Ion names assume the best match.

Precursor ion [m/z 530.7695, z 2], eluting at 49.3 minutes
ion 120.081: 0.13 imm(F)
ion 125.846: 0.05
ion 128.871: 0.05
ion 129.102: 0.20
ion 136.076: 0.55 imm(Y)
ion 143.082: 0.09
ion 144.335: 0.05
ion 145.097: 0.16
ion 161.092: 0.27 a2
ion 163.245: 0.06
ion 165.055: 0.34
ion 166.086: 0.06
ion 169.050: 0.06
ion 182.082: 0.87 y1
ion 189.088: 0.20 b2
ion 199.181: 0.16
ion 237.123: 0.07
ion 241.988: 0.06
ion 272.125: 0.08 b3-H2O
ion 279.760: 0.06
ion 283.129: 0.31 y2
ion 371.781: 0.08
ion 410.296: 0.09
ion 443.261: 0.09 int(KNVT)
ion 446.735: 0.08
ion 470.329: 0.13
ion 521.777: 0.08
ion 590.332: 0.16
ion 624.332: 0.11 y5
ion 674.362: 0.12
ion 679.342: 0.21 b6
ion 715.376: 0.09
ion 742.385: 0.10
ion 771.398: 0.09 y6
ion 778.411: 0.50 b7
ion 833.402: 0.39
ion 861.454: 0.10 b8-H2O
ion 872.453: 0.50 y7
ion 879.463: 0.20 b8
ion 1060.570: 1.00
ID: TSTFKNVTY, very high
Formula: C48H73N11O16
Precursor mass error: +0.7 ppm
Explained intensity: 53%
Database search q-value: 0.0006
Precursor neutral mass: 1059.524 Da
Residues whose order the peaks leave open: T1-S2, K5-N6

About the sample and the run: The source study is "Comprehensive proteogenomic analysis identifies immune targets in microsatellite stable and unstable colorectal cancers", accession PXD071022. Species of origin: Homo sapiens. The sample: material: primary tumor tissue (colon); clinical group: colorectal adenocarcinoma; extract: HLA class I peptides (W6/32 immunoprecipitation). Protease digestion: not performed. The peptides were measured on Orbitrap Ascend.